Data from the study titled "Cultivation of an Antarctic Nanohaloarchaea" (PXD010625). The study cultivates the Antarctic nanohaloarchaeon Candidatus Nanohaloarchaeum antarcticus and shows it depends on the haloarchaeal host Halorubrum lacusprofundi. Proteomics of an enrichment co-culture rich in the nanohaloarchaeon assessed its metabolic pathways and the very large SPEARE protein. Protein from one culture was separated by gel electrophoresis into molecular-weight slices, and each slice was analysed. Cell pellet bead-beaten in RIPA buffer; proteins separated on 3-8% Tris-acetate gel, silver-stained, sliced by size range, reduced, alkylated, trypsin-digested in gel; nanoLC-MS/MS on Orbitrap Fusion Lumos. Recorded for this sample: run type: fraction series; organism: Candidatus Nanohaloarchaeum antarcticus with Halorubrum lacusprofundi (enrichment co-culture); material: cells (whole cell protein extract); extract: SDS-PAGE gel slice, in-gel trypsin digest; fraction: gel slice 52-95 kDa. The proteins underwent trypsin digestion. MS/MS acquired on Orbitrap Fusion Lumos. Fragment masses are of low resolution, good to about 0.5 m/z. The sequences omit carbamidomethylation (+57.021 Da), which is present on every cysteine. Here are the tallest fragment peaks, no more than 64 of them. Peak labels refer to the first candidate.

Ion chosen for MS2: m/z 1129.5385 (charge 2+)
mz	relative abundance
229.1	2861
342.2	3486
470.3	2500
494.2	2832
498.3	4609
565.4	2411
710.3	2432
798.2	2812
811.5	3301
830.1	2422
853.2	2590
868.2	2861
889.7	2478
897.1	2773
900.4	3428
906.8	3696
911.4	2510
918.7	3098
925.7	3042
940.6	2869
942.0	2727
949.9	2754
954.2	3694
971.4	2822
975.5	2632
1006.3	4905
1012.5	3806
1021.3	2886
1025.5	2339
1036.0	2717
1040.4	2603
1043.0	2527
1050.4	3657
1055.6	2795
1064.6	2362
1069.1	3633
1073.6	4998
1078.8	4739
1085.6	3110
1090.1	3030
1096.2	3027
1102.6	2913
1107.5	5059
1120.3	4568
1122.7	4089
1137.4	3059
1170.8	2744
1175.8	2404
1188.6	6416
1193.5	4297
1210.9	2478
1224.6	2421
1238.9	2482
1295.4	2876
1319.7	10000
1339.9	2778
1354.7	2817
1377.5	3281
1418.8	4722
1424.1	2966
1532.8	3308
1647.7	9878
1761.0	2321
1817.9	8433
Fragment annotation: 565.4 y5, 811.5 y7, 1073.6 y9, 1188.6 y10, 1319.7 y11, 1418.8 y12, 1647.7 y14, 1761.0 y15, 1817.9 y16, 229.1 b2, 342.2 b3, 498.3 b5, 1055.6 y9-H2O, 470.3 a5, 1120.3 precursor-H2O^2+
Best hit: IDLVGINDVMDFDDMAYLAK - 99%
Modifications: none; Elemental formula: C100H156N22O33S2; Precursor error: -1.0 ppm; Intensity explained: 33%; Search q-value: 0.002